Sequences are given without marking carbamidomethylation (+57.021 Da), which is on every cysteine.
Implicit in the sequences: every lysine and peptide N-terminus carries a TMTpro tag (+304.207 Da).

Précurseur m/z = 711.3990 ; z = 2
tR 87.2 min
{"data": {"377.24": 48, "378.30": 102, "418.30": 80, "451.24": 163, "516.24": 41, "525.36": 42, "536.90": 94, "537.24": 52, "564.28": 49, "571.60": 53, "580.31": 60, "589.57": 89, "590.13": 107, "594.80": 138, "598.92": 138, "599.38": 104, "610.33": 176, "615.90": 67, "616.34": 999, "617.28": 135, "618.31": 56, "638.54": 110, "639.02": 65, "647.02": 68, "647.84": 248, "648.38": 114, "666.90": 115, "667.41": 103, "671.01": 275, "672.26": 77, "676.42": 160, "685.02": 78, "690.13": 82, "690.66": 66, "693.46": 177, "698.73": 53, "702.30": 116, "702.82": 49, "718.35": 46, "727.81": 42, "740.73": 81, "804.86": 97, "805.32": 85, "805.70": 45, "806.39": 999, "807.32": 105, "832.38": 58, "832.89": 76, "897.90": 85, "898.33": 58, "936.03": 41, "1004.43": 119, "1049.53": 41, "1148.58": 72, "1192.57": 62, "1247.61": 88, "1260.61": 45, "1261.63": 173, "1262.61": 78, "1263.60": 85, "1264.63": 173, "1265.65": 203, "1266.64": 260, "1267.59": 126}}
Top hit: LCLDWGVVR
Reliability: probable
Modified residues: only the fixed ones
Mass error: +0.9 ppm
Explained intensity: 35%
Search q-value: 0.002
Protein match: Serine phosphatase RsbU, regulator of sigma subunit (KY5_3232c, A0A291Q8X7)
Residues: 136-144
Taxon: Streptomyces formicae
Precursor neutral mass: 1420.783 Da
Peaks accounted for:
- 616.34: y_5
- 806.39: b_4
- 617.28: y_5 isotope
- 1004.43: y_8
- 702.30: precursor-H2O++
- 807.32: b_4 isotope
- 599.38: y_5-NH3
- 1247.61: b_8
- 418.30: b_1
- 1148.58: b_7
- 1049.53: b_6

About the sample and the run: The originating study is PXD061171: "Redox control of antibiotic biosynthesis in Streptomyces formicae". The specimen is from Streptomyces formicae. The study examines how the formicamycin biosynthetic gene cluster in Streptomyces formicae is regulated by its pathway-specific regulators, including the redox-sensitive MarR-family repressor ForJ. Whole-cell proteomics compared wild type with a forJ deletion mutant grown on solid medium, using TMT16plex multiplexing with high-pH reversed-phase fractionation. Sample details: material: whole-cell biomass; medium: SFM agar; time: 5 days growth. Protein digestion was performed with trypsin. The instrument was Orbitrap Eclipse, and the fragmentation method was CID. Fragments were measured at unit resolution, so match them within 0.5 m/z.